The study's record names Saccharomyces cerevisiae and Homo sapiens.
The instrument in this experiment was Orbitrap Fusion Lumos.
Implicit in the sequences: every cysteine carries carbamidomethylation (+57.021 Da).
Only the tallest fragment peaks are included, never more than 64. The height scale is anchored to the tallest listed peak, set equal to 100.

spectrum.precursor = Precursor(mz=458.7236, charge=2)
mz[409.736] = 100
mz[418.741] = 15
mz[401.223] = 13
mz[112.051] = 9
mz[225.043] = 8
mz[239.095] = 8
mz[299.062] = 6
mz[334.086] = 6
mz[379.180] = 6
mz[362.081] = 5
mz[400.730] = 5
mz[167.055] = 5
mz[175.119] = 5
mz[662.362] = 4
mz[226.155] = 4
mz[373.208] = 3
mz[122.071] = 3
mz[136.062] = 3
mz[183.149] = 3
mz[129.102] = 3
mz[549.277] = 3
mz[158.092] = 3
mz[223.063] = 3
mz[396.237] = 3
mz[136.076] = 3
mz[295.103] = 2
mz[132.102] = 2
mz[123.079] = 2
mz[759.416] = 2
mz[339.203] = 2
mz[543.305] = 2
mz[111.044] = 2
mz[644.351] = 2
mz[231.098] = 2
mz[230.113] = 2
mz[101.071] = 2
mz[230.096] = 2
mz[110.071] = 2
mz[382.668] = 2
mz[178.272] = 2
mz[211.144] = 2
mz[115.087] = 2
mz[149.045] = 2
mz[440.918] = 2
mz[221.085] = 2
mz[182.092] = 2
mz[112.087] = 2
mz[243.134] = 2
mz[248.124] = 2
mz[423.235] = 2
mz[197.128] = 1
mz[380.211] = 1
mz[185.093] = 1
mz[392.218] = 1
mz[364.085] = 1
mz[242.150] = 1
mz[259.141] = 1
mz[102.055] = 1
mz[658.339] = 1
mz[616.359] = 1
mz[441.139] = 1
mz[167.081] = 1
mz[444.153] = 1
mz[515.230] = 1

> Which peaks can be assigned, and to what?
112.087 imm. R-NH3, 158.092 y1-NH3, 175.119 y1, 239.095 b4-NH3²⁺, 259.141 y2-NH3, 396.237 b4-H3PO4, 409.736 precursor-H3PO4²⁺, 423.235 y3, 543.305 b5-H3PO4, 549.277 y5-H3PO4, 644.351 b6-H3PO4, 662.362 y6-H3PO4

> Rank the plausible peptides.
RLGS[Phospho]FTR
Chance of being right: 0.99

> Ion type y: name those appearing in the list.
y1 and y3.

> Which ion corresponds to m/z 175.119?
The annotation at m/z 175.119 is y1, which stands for the last residue (R), charge 1+.

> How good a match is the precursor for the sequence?
That is an error of -0.1 ppm, since the calculated m/z is 458.7237.